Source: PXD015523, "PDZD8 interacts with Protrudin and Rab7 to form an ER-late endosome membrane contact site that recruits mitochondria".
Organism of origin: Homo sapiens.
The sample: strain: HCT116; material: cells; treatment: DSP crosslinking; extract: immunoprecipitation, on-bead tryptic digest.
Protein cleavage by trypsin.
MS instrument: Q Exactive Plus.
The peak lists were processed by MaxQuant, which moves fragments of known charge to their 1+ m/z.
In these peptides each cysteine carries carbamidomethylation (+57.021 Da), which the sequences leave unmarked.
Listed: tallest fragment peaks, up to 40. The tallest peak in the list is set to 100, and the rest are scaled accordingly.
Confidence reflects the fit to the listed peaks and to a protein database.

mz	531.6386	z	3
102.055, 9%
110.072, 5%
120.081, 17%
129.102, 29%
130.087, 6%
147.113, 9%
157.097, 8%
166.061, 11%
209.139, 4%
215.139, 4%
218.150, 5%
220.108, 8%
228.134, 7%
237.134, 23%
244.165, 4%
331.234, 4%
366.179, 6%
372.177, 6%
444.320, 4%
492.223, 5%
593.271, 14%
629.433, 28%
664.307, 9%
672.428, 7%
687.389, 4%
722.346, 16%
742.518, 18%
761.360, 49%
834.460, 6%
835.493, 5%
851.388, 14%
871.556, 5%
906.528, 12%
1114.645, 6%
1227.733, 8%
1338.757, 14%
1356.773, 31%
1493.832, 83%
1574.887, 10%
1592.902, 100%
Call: VHELNEEIGKLLAK
Match confidence: firm, 99%
Modifications: none | Formula: C71H121N19O22 | Calculated mass: 1591.8934 Da | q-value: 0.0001 | Residues whose order the peaks leave open: N5-E6, G9-K10
Fragment ions: 102.055 = immonium E, 110.072 = immonium H, 129.102 = y1-H2O, 130.087 = y1-NH3, 147.113 = y1, 209.139 = a2, 218.150 = y2, 228.134 = int. LN, 237.134 = b2, 331.234 = y3, 366.179 = b3, 372.177 = int. EEI, 444.320 = y4, 629.433 = y6, 722.346 = b6, 742.518 = y7, 851.388 = b7, 871.556 = y8, 1114.645 = y10, 1227.733 = y11, 1338.757 = y12-H2O, 1356.773 = y12, 1493.832 = y13, 1592.902 = precursor